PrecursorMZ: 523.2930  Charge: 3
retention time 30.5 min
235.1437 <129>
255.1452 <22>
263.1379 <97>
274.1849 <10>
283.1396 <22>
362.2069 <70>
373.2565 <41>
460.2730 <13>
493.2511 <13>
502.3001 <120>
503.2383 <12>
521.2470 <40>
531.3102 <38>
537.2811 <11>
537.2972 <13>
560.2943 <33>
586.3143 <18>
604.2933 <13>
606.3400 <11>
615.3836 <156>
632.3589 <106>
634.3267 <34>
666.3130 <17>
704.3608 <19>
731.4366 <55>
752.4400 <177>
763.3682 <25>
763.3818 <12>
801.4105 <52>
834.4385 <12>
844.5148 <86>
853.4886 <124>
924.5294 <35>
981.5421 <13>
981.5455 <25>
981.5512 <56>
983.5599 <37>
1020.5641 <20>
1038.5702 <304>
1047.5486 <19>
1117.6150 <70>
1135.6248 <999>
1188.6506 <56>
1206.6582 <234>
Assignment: VYVAPGGATHLEVVR (secure)
PTMs: none | Chemical formula: C71H114N20O20 | Calculated mass: 1566.8518 Da | Error: +3.4 ppm | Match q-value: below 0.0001 | Source protein: Protein-glutamate methylesterase/protein-glutamine glutaminase 1 (cheB1, O87717) | Residues: 224-238 | Protein's organism: Caulobacter vibrioides
Ion assignments:
235.1437 <129> [a2+]
255.1452 <22> [?]
263.1379 <97> [b2+]
274.1849 <10> [y2+]
283.1396 <22> [internal-APGG]
362.2069 <70> [b3+]
373.2565 <41> [y3+]
460.2730 <13> [?]
493.2511 <13> [?]
502.3001 <120> [y4+]
503.2383 <12> [?]
521.2470 <40> [internal-PGGATH]
531.3102 <38> [?]
537.2811 <11> [?]
537.2972 <13> [?]
560.2943 <33> [?]
586.3143 <18> [?]
604.2933 <13> [?]
606.3400 <11> [?]
615.3836 <156> [y5+]
632.3589 <106> [?]
634.3267 <34> [?]
666.3130 <17> [?]
704.3608 <19> [?]
731.4366 <55> [?]
752.4400 <177> [y6+]
763.3682 <25> [?]
763.3818 <12> [?]
801.4105 <52> [?]
834.4385 <12> [?]
844.5148 <86> [?]
853.4886 <124> [y7+]
924.5294 <35> [y8+]
981.5421 <13> [?]
981.5455 <25> [y9+]
981.5512 <56> [?]
983.5599 <37> [?]
1020.5641 <20> [y10-H2O+]
1038.5702 <304> [y10+]
1047.5486 <19> [?]
1117.6150 <70> [y11-H2O+]
1135.6248 <999> [y11+]
1188.6506 <56> [y12-H2O+]
1206.6582 <234> [y12+]
Probable second peptide in the scan: AELVTAIAEK, charge 2, m/z 522.80; its peaks: 460.2730 is y4+, 531.3102 is y5+, 632.3589 is y6+, 844.5148 is y8+

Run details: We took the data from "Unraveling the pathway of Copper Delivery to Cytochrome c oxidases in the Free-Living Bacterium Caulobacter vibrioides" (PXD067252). Sample species: Caulobacter vibrioides NA1000. Sample conditions: strain: NA1000; material: whole cells. Digestion: trypsin. MS used: timsTOF Pro.